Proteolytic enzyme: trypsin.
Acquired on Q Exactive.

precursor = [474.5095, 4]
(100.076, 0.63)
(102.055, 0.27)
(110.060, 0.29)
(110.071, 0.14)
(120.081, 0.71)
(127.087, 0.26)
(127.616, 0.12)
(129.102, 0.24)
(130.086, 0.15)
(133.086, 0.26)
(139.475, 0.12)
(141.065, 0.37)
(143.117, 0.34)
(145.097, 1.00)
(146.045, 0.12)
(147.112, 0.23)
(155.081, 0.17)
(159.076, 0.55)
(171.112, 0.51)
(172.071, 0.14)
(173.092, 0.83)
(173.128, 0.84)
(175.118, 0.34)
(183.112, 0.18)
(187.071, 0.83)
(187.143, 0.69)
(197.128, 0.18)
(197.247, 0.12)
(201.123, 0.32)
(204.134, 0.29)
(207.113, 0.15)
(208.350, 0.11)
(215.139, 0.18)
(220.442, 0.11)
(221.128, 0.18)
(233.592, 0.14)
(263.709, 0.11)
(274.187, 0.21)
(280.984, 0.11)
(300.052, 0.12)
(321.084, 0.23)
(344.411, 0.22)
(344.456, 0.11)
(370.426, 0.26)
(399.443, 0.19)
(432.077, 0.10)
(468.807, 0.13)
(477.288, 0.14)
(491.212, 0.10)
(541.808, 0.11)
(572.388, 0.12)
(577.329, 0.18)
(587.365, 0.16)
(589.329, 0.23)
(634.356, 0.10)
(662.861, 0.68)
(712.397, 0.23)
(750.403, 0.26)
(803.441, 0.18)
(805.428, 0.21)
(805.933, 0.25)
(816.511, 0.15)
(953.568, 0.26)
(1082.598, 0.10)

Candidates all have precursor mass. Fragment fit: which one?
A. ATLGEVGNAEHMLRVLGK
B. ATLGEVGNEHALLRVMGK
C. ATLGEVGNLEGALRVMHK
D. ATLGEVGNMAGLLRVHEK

ATLGEVGNAEHMLRVLGK, labeled A. Ion types: b and y; matched: 13 for A, 9 for B, 7 for C and 8 for D.

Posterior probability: 99%
Peak identities:
y1 147.112
y2 204.134
y5 572.388
y7 816.511
y8 953.568
y8 2+ 477.288
y9 2+ 541.808
y10 2+ 577.329
y11 2+ 634.356
y12 2+ 662.861
y13 2+ 712.397
y15 2+ 805.428
b2 173.092
y1-H2O 129.102
y1-NH3 130.086
b2-H2O 155.081
a2 145.097
imm. E 102.055
imm. H 110.071
y15 2+ M+1 805.933